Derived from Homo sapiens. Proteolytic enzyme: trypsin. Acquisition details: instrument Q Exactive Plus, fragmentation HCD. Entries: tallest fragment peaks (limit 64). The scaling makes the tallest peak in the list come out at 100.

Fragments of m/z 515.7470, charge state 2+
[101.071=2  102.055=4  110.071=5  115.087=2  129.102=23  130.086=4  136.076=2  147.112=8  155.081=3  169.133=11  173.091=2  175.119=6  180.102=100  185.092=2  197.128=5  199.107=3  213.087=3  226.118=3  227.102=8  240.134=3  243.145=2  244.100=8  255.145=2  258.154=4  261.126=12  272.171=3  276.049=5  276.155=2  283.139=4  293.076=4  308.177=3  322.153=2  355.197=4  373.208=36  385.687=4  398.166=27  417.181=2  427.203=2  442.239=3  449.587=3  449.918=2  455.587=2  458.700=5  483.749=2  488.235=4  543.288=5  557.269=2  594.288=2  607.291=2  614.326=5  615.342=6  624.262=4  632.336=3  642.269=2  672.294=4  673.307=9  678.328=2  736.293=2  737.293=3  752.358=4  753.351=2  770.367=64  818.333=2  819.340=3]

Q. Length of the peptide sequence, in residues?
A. Its length is 9 residues.

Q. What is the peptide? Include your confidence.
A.
* LM(+15.99)PGQDPEK (confidence 99%)

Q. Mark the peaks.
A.
101.07  imm. Q
102.06  imm. E
129.10  y(1)-18
130.09  y(1)-17
147.11  y(1)
197.13  b(2)-64
261.13  b(2)
276.16  y(2)
283.14  int(PGQ)
355.20  y(3)-18
373.21  y(3)
385.69  y(7)^2
398.17  int(PGQD)
483.75  parent-64^2
488.24  y(4)
594.29  b(6)-64
624.26  int(PGQDPE)
752.36  y(7)-18
770.37  y(7)

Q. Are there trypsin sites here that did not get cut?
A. Missed cleavages: none.